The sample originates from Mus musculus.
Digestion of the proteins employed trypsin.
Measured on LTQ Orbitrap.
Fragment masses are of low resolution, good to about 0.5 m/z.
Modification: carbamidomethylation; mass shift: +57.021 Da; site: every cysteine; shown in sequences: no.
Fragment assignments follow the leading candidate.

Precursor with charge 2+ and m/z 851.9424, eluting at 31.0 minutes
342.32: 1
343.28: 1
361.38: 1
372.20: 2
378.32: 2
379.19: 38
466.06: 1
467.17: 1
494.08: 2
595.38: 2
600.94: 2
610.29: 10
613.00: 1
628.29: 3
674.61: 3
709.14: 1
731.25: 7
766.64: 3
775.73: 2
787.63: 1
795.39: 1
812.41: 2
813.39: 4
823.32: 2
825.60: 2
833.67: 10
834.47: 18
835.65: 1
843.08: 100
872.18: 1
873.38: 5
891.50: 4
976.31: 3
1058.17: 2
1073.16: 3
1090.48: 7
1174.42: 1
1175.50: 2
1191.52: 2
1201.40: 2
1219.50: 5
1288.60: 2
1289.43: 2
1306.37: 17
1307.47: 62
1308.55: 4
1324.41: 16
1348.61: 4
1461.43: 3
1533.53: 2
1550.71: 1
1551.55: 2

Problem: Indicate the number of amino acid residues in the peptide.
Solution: It has 14 residues.

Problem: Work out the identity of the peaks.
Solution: 843.08 p-H2O^2 | 1307.47 b(11)-NH3 | 379.19 y(3) | 1306.37 b(11)-H2O | 1324.41 b(11) | 610.29 y(5)-H2O or y(10)^2 | 1090.48 y(9) | 731.25 y(12)^2 | 873.38 b(7)-NH3 | 1219.50 y(10) | 1308.55 b(11)-NH3+i | 813.39 y(7) | 1348.61 y(11) | 628.29 y(5) | 976.31 y(8) | 674.61 y(11)^2 | 595.38 b(5)-H2O | 1533.53 b(13)-NH3 | 494.08 y(4) | 1191.52 b(10)-H2O | 1550.71 b(13) | 795.39 y(7)-H2O

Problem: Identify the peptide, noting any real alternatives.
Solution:
#1 QILEENYGQK[+6.0201]DPEK[+6.0201] (prob. 0.99)

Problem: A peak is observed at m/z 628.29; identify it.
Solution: The signal at m/z 628.29 corresponds to y(5), namely the last 5 residues (KDPEK), charge 1+.

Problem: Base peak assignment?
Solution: The signal at m/z 843.08 is annotated p-H2O^2: the whole peptide after loss of water.

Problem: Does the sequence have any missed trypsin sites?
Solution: None were missed.

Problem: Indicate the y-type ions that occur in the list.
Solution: y3, y4, y5, y7, y8, y9, y10, y11 and y12.